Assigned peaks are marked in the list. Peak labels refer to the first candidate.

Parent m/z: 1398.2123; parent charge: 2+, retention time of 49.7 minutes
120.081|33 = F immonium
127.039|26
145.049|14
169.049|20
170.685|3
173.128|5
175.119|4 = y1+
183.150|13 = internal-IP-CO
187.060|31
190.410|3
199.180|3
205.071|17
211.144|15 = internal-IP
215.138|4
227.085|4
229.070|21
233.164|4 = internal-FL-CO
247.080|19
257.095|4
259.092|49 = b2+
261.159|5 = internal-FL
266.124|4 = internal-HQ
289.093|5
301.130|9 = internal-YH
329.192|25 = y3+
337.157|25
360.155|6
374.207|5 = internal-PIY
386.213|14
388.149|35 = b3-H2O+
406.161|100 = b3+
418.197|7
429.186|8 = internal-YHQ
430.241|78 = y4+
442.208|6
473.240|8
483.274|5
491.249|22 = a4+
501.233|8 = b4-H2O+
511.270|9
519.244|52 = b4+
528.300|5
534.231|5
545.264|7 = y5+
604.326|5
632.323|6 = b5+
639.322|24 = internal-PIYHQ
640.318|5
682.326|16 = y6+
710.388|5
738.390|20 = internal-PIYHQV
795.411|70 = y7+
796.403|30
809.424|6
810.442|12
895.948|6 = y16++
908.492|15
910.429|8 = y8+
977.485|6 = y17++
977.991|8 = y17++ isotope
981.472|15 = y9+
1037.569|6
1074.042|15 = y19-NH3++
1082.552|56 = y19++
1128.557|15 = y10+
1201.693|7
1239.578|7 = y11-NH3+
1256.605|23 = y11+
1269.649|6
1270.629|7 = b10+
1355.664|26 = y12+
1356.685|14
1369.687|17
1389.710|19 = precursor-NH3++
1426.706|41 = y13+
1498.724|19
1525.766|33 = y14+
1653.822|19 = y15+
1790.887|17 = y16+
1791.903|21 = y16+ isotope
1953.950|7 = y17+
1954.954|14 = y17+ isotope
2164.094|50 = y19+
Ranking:
#1 EEFLIPIYHQVAVQFADLHDTPGR (99%)
Modifications: none | Calculated mass: 2794.4079 Da | Backbone bonds with an ion: 20 of 23 | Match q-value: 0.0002 | From protein: Acetyl-CoA carboxylase 1 (ACACA, Q13085) | Location: 2172-2195 | Species: Homo sapiens | Observed mass: 2794.410 Da | Order not shown by the fragments: P6-I7, P22-G23

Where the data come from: The sample was sourced from Homo sapiens. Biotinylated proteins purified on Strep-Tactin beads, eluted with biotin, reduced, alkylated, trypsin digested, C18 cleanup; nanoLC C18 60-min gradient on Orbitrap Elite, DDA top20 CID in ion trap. Digest: trypsin. The mass spectrometer used was LTQ Orbitrap Elite, with HCD as the fragmentation method.